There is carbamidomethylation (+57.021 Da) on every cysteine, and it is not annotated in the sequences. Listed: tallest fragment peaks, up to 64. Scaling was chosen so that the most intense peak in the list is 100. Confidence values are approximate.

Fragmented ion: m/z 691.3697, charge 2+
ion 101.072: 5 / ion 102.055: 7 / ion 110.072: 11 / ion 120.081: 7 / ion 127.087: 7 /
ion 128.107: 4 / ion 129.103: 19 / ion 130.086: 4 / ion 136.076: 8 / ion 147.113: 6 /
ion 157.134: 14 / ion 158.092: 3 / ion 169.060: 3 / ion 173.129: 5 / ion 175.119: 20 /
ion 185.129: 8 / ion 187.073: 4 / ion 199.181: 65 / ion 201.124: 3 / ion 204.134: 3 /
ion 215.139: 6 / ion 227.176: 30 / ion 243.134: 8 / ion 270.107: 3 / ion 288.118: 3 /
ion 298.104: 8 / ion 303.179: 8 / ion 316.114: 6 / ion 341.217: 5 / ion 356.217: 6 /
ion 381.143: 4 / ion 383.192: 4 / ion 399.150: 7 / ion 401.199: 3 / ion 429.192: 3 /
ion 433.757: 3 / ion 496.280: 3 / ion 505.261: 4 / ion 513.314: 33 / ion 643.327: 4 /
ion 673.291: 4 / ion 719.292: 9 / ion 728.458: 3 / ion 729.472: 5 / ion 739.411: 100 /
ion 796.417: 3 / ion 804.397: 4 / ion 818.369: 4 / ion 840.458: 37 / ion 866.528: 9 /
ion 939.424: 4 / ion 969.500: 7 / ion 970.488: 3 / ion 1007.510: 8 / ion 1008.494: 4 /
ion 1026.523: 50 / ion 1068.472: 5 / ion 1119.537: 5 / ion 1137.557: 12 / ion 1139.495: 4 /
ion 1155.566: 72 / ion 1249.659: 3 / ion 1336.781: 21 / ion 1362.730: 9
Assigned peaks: {"175.12": "y1 +R", "303.18": "y2 +Q", "513.31": "y4 +PL", "739.41": "y6 +PE", "840.46": "y7 +T", "969.50": "y8 +E", "1026.52": "y9 +G", "1155.57": "y10 +E", "227.18": "b2 +LI", "356.22": "b3 +E", "643.33": "b6 +GET", "158.09": "y1-NH3", "1137.56": "y10-H2O", "199.18": "a2", "169.06": "internal EG-H2O", "187.07": "internal EG", "215.14": "internal IE-CO", "243.13": "internal IE", "270.11": "internal GET-H2O", "288.12": "internal GET", "298.10": "internal EGE-H2O", "316.11": "internal EGE", "101.07": "immonium Q", "102.06": "immonium E"}
Candidates:
- LIEGETPEPLQR - tentative, 50%
- LIEGETPEPIQR - tentative, 50%
The sequence fits with Ile and with Leu.
Observed mass: 1380.725 Da

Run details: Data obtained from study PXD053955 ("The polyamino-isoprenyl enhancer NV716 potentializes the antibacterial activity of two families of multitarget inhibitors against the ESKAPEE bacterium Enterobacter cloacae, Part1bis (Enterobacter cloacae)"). Sample origin: Enterobacter cloacae. Sample conditions: strain: ATCC 23355; material: cell lysate; extract: streptavidin enrichment of click-labelled proteins. The peptides result from digestion with trypsin. The instrument was Q Exactive Plus. Fragment m/z values are singly charged equivalents where a charge could be assigned, and as recorded otherwise.